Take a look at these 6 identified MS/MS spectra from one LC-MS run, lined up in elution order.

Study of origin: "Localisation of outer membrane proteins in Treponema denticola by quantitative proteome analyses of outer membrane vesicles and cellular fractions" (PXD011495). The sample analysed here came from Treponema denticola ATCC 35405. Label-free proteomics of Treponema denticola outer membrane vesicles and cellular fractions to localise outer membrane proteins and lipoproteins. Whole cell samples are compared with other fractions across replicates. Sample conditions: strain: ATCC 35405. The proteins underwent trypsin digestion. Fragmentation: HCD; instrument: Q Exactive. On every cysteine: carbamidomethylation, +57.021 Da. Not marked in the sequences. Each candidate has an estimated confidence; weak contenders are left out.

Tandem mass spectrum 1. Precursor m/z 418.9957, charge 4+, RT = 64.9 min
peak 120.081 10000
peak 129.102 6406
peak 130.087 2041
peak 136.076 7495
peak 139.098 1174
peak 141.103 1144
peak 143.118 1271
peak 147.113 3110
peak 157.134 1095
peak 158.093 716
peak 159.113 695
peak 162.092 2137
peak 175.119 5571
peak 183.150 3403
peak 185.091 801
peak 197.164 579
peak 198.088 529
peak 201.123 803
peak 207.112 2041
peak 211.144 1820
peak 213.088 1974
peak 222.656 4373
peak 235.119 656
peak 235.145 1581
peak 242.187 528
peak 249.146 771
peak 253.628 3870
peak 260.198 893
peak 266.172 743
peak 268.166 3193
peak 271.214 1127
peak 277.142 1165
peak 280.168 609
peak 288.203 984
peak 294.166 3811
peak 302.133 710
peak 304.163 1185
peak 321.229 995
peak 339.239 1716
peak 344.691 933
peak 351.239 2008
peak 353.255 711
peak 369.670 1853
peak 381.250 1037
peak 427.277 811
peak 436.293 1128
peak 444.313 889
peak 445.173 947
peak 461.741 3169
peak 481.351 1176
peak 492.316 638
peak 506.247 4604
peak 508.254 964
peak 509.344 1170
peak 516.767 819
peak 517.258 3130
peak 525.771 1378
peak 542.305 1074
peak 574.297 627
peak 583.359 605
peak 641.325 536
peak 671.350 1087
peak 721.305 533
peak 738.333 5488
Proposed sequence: KIPIGIQSFEDLRR isolated at M+1
Confidence in the match: almost certain
Monoisotopic mass: 1670.9468 Da; Cleavages seen: 9 of 13; From protein: AAA-ATPase-like domain-containing protein (TDE_0406, Q73QN7)
Peak identities: immonium F = 120.081, y_1 = 175.119, y_3++ = 222.656, int. PIG = 268.166, y_7++ = 461.741, y_8-NH3++ = 517.258, b_3 = 339.239, y_8++ = 525.771, a_5 = 481.351, b_5 = 509.344, y_5-NH3 = 671.350, y_4-NH3 = 542.305, int. IPIG = 381.250, b_3-H2O = 321.229, y_5++ = 344.691, y_8-H2O++ = 516.767, y_3-NH3 = 427.277, y_1-NH3 = 158.093, b_5-NH3 = 492.316, y_4++ = 280.168, b_2 = 242.187

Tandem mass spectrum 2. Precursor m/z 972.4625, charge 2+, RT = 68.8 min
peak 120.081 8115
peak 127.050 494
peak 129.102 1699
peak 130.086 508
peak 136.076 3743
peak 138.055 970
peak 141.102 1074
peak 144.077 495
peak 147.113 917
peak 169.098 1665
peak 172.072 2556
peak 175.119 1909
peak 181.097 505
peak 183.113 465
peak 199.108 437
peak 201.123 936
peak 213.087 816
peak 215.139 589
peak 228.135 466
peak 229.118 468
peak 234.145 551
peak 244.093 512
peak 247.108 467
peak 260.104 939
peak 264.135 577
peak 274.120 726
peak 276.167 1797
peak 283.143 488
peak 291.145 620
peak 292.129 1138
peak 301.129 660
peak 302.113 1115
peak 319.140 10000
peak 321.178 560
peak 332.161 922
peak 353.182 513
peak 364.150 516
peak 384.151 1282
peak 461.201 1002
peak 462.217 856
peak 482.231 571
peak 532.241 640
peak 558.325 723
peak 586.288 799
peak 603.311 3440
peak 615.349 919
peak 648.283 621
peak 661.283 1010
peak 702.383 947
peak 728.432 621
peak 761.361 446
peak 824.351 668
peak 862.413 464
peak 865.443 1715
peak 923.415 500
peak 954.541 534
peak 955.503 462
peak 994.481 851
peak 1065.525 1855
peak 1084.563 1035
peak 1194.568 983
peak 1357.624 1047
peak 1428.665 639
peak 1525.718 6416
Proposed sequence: NGFVPAYEAEYVPTETR isolated at M+1
Confidence in the match: almost certain
Monoisotopic mass: 1941.9109 Da; Cleavages seen: 13 of 16; From protein: DNA 3'-5' helicase (TDE_0085, Q73RK3)
Peak identities: b_3 = 319.140, immonium F = 120.081, y_13 = 1525.718, immonium Y = 136.076, y_5 = 603.311, b_2 = 172.072, y_1 = 175.119, y_9 = 1065.525, y_2 = 276.167, y_7 = 865.443, int. PA = 169.098, b_3-NH3 = 302.113, int. PA-CO = 141.102, y_11 = 1357.624, int. PAYEAE = 661.283, int. PAYE = 461.201, y_10 = 1194.568, y_6 = 702.383, int. PAY = 332.161, y_8 = 994.481, b_3-H2O = 301.129, int. PAYEA = 532.241, y_12 = 1428.665, a_3 = 291.145, int. AYE = 364.150, int. PT-H2O = 181.097, a_2 = 144.077, int. PT = 199.108

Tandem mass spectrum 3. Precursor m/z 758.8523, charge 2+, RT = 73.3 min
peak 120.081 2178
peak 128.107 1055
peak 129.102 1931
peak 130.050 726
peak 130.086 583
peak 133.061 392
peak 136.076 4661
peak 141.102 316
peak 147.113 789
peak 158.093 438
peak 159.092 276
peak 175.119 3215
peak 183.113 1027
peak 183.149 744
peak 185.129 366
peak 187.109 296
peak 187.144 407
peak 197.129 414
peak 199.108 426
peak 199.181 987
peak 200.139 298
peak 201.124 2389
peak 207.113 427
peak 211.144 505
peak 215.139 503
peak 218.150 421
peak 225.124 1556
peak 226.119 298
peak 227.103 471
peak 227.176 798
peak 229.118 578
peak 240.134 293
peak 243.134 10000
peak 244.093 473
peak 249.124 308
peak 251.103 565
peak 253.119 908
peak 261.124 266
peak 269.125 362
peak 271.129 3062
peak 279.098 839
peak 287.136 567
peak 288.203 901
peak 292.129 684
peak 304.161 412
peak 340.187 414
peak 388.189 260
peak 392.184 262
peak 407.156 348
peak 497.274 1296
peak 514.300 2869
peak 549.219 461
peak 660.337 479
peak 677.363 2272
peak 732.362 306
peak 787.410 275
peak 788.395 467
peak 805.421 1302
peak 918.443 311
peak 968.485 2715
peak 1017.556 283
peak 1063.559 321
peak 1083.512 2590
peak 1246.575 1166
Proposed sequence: (+42.01)-DLYDYQYPIER
Confidence in the match: highly likely
Monoisotopic mass: 1515.6882 Da; Cleavages seen: 8 of 10; From protein: Cytoplasmic filament protein A (cfpA, Q73PF7)
Peak identities: a_2 = 243.134, immonium Y = 136.076, y_1 = 175.119, b_2 = 271.129, y_4 = 514.300, y_7 = 968.485, y_8 = 1083.512, y_5 = 677.363, y_6 = 805.421, y_4-NH3 = 497.274, y_9 = 1246.575, b_2-H2O = 253.119, int. YD = 279.098, int. PI-CO = 183.149, a_1 = 130.050, int. YQ = 292.129, y_2-NH3 = 287.136, int. YD-CO = 251.103, int. PI = 211.144, y_5-NH3 = 660.337, y_6-NH3 = 788.395, b_4 = 549.219, y_1-NH3 = 158.093, int. PIE = 340.187, y_2 = 304.161, int. DYQ = 407.156, y_6-H2O = 787.410, int. YP = 261.124, int. LYD = 392.184

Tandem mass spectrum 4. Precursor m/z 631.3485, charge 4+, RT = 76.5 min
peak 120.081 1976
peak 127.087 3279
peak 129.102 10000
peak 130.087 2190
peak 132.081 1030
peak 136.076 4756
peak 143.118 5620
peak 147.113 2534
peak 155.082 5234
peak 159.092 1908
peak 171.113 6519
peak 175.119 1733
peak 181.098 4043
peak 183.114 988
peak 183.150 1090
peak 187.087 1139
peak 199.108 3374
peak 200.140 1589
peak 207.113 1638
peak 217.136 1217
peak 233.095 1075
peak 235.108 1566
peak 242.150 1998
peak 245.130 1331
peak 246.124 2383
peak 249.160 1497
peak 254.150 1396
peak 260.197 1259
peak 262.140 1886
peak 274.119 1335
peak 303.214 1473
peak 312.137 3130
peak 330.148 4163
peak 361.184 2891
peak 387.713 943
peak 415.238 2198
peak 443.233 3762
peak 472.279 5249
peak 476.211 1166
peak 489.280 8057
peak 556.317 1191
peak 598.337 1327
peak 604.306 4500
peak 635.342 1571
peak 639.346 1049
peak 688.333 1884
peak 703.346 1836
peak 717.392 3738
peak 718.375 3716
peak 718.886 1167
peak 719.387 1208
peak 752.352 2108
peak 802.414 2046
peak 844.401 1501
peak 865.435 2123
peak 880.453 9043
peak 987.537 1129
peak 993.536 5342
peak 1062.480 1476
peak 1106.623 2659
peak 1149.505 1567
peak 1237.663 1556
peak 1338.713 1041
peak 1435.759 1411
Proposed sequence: VAM(+15.99)KEQVLGLPTMLIYIDGERK isolated at M+2
Confidence in the match: almost certain
Monoisotopic mass: 2519.3492 Da; Cleavages seen: 14 of 21; From protein: Thioredoxin (trxA, Q73PQ3)
Peak identities: y_1-H2O = 129.102, y_7 = 880.453, y_4 = 489.280, b_2 = 171.113, a_2 = 143.118, y_8 = 993.536, immonium Y = 136.076, y_5 = 604.306, int. PTM = 330.148, int. PT-H2O = 181.098, int. LPTM = 443.233, y_6 = 717.392, int. PT = 199.108, int. PTM-H2O = 312.137, y_9 = 1106.623, y_1 = 147.113, y_1-NH3 = 130.087, b_7 = 802.414, b_6 = 703.346, y_10 = 1237.663, y_2 = 303.214, y_12 = 1435.759, b_3-CH4SO = 254.150, int. ML = 245.130, int. ML-CO = 217.136, int. PTMLI = 556.317, int. TM = 233.095, b_6-CH4SO = 639.346, y_11 = 1338.713

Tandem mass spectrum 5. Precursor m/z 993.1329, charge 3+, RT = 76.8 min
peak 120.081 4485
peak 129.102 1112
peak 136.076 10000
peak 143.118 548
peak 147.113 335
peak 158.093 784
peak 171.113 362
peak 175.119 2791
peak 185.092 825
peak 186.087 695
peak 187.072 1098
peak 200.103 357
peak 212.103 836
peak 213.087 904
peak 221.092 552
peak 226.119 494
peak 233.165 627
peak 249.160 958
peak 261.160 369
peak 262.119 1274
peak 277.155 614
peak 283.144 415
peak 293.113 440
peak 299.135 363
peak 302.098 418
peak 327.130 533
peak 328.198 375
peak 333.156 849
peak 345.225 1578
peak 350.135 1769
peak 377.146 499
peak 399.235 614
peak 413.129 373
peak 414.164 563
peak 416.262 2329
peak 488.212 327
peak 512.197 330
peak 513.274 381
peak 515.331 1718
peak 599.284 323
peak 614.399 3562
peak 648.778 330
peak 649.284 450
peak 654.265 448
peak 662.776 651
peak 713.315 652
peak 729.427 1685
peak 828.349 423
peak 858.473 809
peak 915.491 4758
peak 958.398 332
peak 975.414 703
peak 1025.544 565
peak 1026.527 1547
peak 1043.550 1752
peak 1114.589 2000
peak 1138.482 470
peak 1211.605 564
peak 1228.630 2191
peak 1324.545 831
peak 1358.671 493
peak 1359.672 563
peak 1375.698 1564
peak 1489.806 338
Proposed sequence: DPNSGKNDFYGEYLFNAQGEDVVAGIR isolated at M+2
Confidence in the match: almost certain
Monoisotopic mass: 2974.3733 Da; Cleavages seen: 20 of 26; From protein: Pyruvate, phosphate dikinase (ppdK, Q73MK7)
Peak identities: immonium Y = 136.076, y_9 = 915.491, immonium F = 120.081, y_6 = 614.399, y_1 = 175.119, y_4 = 416.262, y_12 = 1228.630, y_11 = 1114.589, int. YGE = 350.135, y_10 = 1043.550, y_5 = 515.331, y_7 = 729.427, y_3 = 345.225, y_13 = 1375.698, y_10-NH3 = 1026.527, int. FN = 262.119, int. GE = 187.072, int. YL-CO = 249.160, b_2 = 213.087, int. FNA = 333.156, int. PN = 212.103, b_12 = 1324.545, a_2 = 185.092, y_8 = 858.473, y_1-NH3 = 158.093, b_9 = 975.414, int. NA = 186.087, b_12++ = 662.776, int. LF-CO = 233.165, y_4-NH3 = 399.235, int. YL = 277.155, y_10-H2O = 1025.544, y_12-NH3 = 1211.605, y_13-NH3 isotope = 1359.672, b_4 = 414.164, int. YG = 221.092, int. VA-CO = 143.118, b_3 = 327.130, int. NDF = 377.146, y_13-NH3 = 1358.671, b_10 = 1138.482, b_12-NH3++ = 654.265, int. EY = 293.113, b_8 = 828.349, int. GED = 302.098, y_10-H2O++ = 513.274, y_3-NH3 = 328.198, int. LF = 261.160, a_3 = 299.135, int. VA = 171.113, int. AQ = 200.103, b_9-NH3 = 958.398, b_9++ = 488.212, b_6 = 599.284

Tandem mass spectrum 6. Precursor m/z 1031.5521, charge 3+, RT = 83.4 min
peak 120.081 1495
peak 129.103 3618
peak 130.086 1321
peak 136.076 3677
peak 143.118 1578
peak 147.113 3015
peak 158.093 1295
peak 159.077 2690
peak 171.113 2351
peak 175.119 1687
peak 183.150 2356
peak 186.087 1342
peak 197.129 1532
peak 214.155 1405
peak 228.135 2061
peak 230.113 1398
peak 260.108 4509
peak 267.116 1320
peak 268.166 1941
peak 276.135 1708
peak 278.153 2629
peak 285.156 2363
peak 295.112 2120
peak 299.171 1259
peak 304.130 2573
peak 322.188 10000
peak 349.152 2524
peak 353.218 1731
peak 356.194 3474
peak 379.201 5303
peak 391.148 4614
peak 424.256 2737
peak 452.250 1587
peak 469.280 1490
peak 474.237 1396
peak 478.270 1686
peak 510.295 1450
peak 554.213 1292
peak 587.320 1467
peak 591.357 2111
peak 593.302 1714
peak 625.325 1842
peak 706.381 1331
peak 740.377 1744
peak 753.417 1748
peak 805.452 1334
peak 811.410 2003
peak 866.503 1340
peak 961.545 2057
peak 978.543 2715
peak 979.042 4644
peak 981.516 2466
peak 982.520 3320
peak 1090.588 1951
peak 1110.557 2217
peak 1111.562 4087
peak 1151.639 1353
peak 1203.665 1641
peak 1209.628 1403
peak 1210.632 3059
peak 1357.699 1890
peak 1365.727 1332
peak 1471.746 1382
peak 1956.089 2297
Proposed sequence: LGLNAYMMQIPIGLEDKLEGVVDLVTMK isolated at M+2
Confidence in the match: highly likely
Monoisotopic mass: 3089.6215 Da; Cleavages seen: 13 of 27; From protein: Elongation factor G 2 (fusA2, Q73NV3)
Peak identities: y_3 = 379.201, y_18++ isotope = 979.042, int. MMQ = 391.148, immonium Y = 136.076, y_1-H2O = 129.103, int. GLNA = 356.194, y_1 = 147.113, y_18++ = 978.543, y_2 = 278.153, int. NAY = 349.152, int. GLN = 285.156, b_2 = 171.113, y_18 = 1956.089, y_5 = 591.357, y_9 = 961.545, y_10 = 1090.588, int. PIG = 268.166, int. PIGLED = 625.325, y_4 = 478.270, y_11 = 1203.665, b_5-NH3 = 452.250, a_2 = 143.118, b_5 = 469.280, int. PIGLE = 510.295, y_7 = 805.452, y_6 = 706.381, y_1-NH3 = 130.086, int. YMMQ = 554.213, int. LNA = 299.171